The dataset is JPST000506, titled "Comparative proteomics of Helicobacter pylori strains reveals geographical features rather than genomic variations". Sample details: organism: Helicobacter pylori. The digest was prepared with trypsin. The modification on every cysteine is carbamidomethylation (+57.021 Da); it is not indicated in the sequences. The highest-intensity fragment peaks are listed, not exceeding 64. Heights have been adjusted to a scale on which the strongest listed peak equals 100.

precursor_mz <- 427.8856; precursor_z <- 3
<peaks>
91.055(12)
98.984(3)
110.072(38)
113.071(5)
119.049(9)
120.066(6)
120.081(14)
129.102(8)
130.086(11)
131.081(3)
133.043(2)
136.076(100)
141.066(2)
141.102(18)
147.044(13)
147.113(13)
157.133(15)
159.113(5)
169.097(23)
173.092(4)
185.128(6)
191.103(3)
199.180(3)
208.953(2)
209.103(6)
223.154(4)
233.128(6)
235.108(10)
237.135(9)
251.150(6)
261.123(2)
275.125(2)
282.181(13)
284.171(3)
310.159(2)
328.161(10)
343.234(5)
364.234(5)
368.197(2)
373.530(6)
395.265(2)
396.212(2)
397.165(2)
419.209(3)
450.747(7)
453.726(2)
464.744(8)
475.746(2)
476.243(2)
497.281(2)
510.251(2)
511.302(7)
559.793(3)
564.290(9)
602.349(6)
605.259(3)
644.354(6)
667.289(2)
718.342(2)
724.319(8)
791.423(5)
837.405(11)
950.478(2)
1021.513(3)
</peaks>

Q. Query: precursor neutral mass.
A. 1280.635 Da, from (m/z − 1.00728) × 3.

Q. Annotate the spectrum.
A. 110.072 [H immonium], 120.066 [y1], 133.043 [C(cam) immonium], 136.076 [Y immonium], 141.102 [int(PA-CO)], 157.133 [int(AI-CO)], 169.097 [int(PA)], 173.092 [y2-H2O], 185.128 [int(AI)], 191.103 [y2], 209.103 [int(HA)], 233.128 [a2], 237.135 [int(HV)], 261.123 [b2], 282.181 [int(PAI)], 328.161 [y3], 373.530 [y10^3], 395.265 [int(PAII)], 397.165 [int(CHV)], 419.209 [y7^2], 475.746 [y8^2], 476.243 [y8^2+i], 510.251 [int(ICHV)], 559.793 [y10^2], 564.290 [y5], 724.319 [y6], 837.405 [y7], 950.478 [y8], 1021.513 [y9]

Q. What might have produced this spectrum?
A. YPAIICHVHAT (almost certain, 99%)